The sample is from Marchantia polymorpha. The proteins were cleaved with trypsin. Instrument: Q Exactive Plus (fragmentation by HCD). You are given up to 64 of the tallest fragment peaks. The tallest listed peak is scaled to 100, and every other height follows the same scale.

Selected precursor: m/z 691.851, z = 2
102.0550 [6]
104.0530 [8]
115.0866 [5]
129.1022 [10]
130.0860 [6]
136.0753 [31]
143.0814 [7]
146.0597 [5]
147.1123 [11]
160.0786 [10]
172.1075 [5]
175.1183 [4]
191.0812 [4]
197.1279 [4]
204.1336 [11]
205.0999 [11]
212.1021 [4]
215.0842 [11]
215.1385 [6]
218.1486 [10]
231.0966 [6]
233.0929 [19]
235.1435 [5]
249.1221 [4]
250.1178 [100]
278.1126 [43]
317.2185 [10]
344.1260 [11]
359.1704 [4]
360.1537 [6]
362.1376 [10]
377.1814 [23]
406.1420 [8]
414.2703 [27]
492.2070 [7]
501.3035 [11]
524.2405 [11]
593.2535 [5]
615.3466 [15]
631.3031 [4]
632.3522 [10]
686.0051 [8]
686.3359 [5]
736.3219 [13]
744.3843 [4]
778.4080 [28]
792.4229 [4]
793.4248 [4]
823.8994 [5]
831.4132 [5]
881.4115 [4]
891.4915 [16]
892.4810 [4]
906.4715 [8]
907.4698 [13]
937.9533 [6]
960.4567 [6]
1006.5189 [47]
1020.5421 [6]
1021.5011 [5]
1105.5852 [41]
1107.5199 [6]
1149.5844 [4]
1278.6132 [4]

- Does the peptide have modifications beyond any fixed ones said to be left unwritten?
  No, nothing to report.

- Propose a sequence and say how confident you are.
  #1 NYVDLYNSPVAK (confidence 99%)

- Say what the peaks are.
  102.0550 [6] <unknown>
104.0530 [8] <unknown>
115.0866 [5] <unknown>
129.1022 [10] <y1-H2O>
130.0860 [6] <y1-NH3>
136.0753 [31] <imm. Y>
143.0814 [7] <unknown>
146.0597 [5] <unknown>
147.1123 [11] <y1>
160.0786 [10] <unknown>
172.1075 [5] <unknown>
175.1183 [4] <unknown>
191.0812 [4] <unknown>
197.1279 [4] <PV internal>
204.1336 [11] <unknown>
205.0999 [11] <unknown>
212.1021 [4] <unknown>
215.0842 [11] <unknown>
215.1385 [6] <unknown>
218.1486 [10] <y2>
231.0966 [6] <unknown>
233.0929 [19] <unknown>
235.1435 [5] <unknown>
249.1221 [4] <unknown>
250.1178 [100] <a2>
278.1126 [43] <b2>
317.2185 [10] <y3>
344.1260 [11] <unknown>
359.1704 [4] <b3-H2O>
360.1537 [6] <b3-NH3>
362.1376 [10] <unknown>
377.1814 [23] <b3>
406.1420 [8] <unknown>
414.2703 [27] <y4>
492.2070 [7] <b4>
501.3035 [11] <y5>
524.2405 [11] <unknown>
593.2535 [5] <unknown>
615.3466 [15] <y6>
631.3031 [4] <unknown>
632.3522 [10] <unknown>
686.0051 [8] <unknown>
686.3359 [5] <unknown>
736.3219 [13] <unknown>
744.3843 [4] <unknown>
778.4080 [28] <y7>
792.4229 [4] <unknown>
793.4248 [4] <unknown>
823.8994 [5] <unknown>
831.4132 [5] <unknown>
881.4115 [4] <unknown>
891.4915 [16] <y8>
892.4810 [4] <unknown>
906.4715 [8] <unknown>
907.4698 [13] <unknown>
937.9533 [6] <unknown>
960.4567 [6] <unknown>
1006.5189 [47] <y9>
1020.5421 [6] <unknown>
1021.5011 [5] <unknown>
1105.5852 [41] <y10>
1107.5199 [6] <unknown>
1149.5844 [4] <unknown>
1278.6132 [4] <unknown>